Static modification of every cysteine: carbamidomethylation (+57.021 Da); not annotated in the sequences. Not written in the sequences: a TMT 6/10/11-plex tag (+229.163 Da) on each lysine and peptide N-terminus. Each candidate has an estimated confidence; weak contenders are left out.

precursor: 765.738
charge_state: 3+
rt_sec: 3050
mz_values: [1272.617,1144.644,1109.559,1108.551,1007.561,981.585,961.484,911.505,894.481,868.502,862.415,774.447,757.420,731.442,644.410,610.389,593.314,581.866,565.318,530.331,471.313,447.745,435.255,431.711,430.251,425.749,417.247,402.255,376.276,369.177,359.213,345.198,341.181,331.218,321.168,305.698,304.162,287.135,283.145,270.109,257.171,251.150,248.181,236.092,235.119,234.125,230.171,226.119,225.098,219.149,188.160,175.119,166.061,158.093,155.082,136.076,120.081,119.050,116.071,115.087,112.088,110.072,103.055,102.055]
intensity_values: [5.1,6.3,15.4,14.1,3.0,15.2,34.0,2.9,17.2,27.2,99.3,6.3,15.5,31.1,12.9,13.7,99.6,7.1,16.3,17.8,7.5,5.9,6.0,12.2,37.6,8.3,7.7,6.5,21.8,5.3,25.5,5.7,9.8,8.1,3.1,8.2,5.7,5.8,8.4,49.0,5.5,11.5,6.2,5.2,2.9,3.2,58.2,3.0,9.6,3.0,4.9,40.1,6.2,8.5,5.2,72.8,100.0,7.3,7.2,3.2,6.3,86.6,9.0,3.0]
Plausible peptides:
1) EAYPGDVFYLHSR[Deamidated]LLER (possible, 60%)
2) other (possible, 40%)
Fragment ions: y1 at 175.119; y2 at 304.162; y3 at 417.247; y4 at 530.331; y6 at 774.447; y7 at 911.505; b1 at 359.213; b2 at 430.251; b3 at 593.314; b6 at 862.415; b7 at 961.484; b8 at 1108.551; y1-NH3 at 158.093; y2-NH3 at 287.135; y6-NH3 at 757.420; y7-NH3 at 894.481; y7-NH3²⁺ at 447.745; y8-NH3 at 1007.561; a1 at 331.218; a2 at 402.255; a3 at 565.318; int. PG at 155.082; int. HS at 225.098; int. LH at 251.150; int. PGD at 270.109; int. PGDV at 369.177; immonium E at 102.055; immonium H at 110.072; immonium R-NH3 at 112.088; immonium F at 120.081; immonium Y at 136.076; cleaved tag at 230.171; b8 13C at 1109.559

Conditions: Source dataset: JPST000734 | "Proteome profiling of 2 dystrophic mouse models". Sample species: Mus musculus. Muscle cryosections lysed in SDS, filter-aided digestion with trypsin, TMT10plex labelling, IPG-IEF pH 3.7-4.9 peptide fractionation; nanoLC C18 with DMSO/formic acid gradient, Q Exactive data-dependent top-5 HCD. The sample: strain: C57BL/6 background; material: tibialis anterior muscle; health: mixed: healthy and Duchenne muscular dystrophy models; time: 80 weeks of age; multiplexed genotypes: wild type, mdx, mdx52 (3 mice each); fraction: IEF fraction 56. The protein sample was treated with trypsin for digestion. Peptides were fragmented with HCD and the spectra were recorded on Q Exactive.